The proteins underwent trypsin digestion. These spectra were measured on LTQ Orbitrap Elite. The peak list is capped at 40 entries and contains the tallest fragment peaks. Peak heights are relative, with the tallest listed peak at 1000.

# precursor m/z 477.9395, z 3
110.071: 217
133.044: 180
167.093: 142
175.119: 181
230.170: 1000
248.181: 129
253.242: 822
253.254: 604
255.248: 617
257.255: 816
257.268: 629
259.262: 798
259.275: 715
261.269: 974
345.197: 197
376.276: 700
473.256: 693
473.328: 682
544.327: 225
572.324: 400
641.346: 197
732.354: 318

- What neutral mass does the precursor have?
  1430.797 Da = 3 × (m/z − 1.00728).

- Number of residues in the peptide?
  8 residues in total.

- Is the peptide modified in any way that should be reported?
  Yes, a TMT 6/10/11-plex tag on the N-terminus, carbamidomethylation on C4 and a TMT 6/10/11-plex tag on K8.

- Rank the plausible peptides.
  [+229.1629]-DQVC[+57.0215]VQPK[+229.1629], near certain

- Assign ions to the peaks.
  133.044 → C(cam) immonium
230.170 → cleaved tag
345.197 → b1+
376.276 → y1+
473.256 → b2+
473.328 → y2+
544.327 → a3+
572.324 → b3+
732.354 → b4+

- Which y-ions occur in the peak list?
  y1 and y2.

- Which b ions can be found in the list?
  b1, b2, b3 and b4.

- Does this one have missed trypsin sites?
  Zero.